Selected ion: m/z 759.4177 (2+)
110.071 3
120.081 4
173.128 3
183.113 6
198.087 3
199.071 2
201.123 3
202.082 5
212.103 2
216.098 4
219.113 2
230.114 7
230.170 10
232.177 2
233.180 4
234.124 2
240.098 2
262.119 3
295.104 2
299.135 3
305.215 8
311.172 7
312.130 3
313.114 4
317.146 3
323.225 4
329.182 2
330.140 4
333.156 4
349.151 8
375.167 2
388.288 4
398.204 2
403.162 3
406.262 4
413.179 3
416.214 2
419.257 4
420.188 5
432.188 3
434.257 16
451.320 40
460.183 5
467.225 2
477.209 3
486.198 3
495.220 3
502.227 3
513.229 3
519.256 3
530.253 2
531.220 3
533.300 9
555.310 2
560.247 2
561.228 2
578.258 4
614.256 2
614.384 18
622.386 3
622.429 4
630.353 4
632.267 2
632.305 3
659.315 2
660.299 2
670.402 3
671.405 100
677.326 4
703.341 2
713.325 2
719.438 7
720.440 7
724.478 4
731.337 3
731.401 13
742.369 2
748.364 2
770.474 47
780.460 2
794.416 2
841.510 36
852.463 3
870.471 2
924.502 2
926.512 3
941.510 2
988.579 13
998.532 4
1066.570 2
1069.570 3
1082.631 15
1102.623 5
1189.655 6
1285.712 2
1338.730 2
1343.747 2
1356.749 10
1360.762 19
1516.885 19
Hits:
* VTQSNFAVGYK[TMTpro]	99%
Calculated mass: 1516.8210 Da | Precursor mass error: -0.1 ppm | Share of listed intensity explained: 59% | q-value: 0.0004 | Source protein: Non-selective voltage-gated ion channel VDAC1 (Vdac1, Q9Z2L0) | Taxon: Rattus norvegicus | Neutral mass: 1516.821 Da | Residues whose order the peaks leave open: V1-T2
Fragment ions: 120.081 imm(F); 173.128 a2; 183.113 b2-H2O; 198.087 int. QS-H2O; 201.123 b2; 202.082 int. SN; 212.103 int. TQ-H2O; 216.098 int. QS; 219.113 int. FA; 230.114 int. TQ; 234.124 int. NF-CO; 262.119 int. NF; 299.135 int. TQS-H2O; 305.215 whole tag; 311.172 b3-H2O; 312.130 int. QSN-H2O; 317.146 int. TQS; 329.182 b3; 330.140 int. QSN; 333.156 int. NFA; 349.151 int. SNF; 398.204 b4-H2O; 416.214 b4; 420.188 int. SNFA; 451.320 y1; 477.209 int. QSNF; 513.229 b5-NH3; 530.253 b5; 614.384 y2; 659.315 b6-H2O; 660.299 b6-NH3; 671.405 y3; 677.326 b6; 731.337 b7-NH3; 748.364 b7; 770.474 y4; 841.510 y5; 988.579 y6; 1102.623 y7; 1189.655 y8

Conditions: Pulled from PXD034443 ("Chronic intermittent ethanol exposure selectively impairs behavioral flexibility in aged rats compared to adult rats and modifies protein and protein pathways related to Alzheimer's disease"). Organism: Rattus norvegicus. Conditions of this sample: material: hippocampus; time: young adult (8 weeks old at start); tmt mix: ethanol gavage and water gavage rats; fraction: 3. The digesting enzyme was trypsin. Measured on Q Exactive HF.